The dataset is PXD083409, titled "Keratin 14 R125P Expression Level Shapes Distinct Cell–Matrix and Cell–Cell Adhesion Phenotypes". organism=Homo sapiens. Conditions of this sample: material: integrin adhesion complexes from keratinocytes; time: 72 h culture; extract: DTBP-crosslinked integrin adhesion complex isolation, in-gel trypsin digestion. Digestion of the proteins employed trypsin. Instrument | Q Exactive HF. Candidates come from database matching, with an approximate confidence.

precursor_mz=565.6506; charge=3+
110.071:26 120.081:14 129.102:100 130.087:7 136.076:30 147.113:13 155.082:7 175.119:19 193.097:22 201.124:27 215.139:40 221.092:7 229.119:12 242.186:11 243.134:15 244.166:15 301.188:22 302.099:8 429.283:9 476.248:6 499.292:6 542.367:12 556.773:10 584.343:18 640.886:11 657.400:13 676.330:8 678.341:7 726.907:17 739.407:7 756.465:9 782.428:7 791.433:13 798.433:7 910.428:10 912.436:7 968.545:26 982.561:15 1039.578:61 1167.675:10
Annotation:
147.113  y(1) +K
244.166  y(2) +P
301.188  y(3) +G
429.283  y(4) +K
542.367  y(5) +I
657.400  y(6) +D
756.465  y(7) +V
982.561  y(9) +PE
1039.578  y(10) +G
1167.675  y(11) +K
584.343  y(11)++
640.886  y(12)++ +L
726.907  y(14)++ +GD
791.433  y(15)++ +E
243.134  b(2) +LE
129.102  y(1)-H2O
130.087  y(1)-NH3
782.428  y(15)-H2O++
215.139  a(2)
155.082  int. GP
201.124  int. DL-CO
229.119  int. DL
242.186  int. LK
302.099  int. EGD
Peptide matches:
- LEGDLKGPEVDIKGPK (good, 85%)
Elemental formula: C75H127N19O25; Precursor mass error: +2.9 ppm; Bond coverage: 13 of 15; Order not shown by the fragments: G3-D4, P8-E9